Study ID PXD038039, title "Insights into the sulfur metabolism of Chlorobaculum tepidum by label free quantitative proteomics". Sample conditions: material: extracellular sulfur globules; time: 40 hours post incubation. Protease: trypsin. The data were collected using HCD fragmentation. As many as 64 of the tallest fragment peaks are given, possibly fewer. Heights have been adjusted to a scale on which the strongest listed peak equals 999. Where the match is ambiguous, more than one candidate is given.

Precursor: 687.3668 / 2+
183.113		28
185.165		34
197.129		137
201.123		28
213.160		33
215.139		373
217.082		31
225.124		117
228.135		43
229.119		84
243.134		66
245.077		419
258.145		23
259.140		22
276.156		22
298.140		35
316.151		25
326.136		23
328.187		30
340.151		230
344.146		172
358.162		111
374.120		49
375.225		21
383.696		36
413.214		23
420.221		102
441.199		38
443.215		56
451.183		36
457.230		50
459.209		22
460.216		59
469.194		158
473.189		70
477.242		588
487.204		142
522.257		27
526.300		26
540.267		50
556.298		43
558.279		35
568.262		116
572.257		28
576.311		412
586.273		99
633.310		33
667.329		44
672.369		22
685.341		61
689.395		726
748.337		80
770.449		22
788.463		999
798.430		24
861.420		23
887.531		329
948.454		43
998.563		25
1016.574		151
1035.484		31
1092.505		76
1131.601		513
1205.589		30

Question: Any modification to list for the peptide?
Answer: None to report.

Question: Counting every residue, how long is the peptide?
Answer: 13 residues long.

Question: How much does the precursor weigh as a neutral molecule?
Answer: From (m/z − 1.00728) × 2 we get 1372.719 Da.

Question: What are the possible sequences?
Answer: EIDEVVLVGGSTR
ID confidence: 0.99

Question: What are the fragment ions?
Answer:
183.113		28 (?)
185.165		34 (internal-VL-CO)
197.129		137 (?)
201.123		28 (internal-ID-CO)
213.160		33 (internal-VL)
215.139		373 (a2)
217.082		31 (internal-DE-CO)
225.124		117 (b2-H2O)
228.135		43 (?)
229.119		84 (internal-ID)
243.134		66 (b2)
245.077		419 (internal-DE)
258.145		23 (?)
259.140		22 (y2-NH3)
276.156		22 (?)
298.140		35 (?)
316.151		25 (?)
326.136		23 (internal-DEV-H2O)
328.187		30 (internal-EVV)
340.151		230 (b3-H2O)
344.146		172 (internal-DEV)
358.162		111 (b3)
374.120		49 (?)
375.225		21 (?)
383.696		36 (?)
413.214		23 (?)
420.221		102 (y4)
441.199		38 (?)
443.215		56 (internal-DEVV)
451.183		36 (?)
457.230		50 (internal-IDEV)
459.209		22 (a4)
460.216		59 (y5-NH3)
469.194		158 (b4-H2O)
473.189		70 (?)
477.242		588 (y5)
487.204		142 (b4)
522.257		27 (?)
526.300		26 (?)
540.267		50 (?)
556.298		43 (?)
558.279		35 (a5)
568.262		116 (b5-H2O)
572.257		28 (?)
576.311		412 (y6)
586.273		99 (b5)
633.310		33 (?)
667.329		44 (b6-H2O)
672.369		22 (y7-NH3)
685.341		61 (b6)
689.395		726 (y7)
748.337		80 (?)
770.449		22 (y8-H2O)
788.463		999 (y8)
798.430		24 (b7)
861.420		23 (?)
887.531		329 (y9)
948.454		43 (?)
998.563		25 (y10-H2O)
1016.574		151 (y10)
1035.484		31 (?)
1092.505		76 (?)
1131.601		513 (y11)
1205.589		30 (?)

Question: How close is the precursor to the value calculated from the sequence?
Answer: Error in ppm: -0.6 (calculated m/z 687.3672).

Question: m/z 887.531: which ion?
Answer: m/z 887.531, ion y9, the last 9 residues (VVLVGGSTR), charge 1+.

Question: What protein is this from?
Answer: Chaperone protein DnaK (dnaK, Q8KEP3), residues 326 to 338.

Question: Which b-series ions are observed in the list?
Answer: b2, b3, b4, b5, b6 and b7.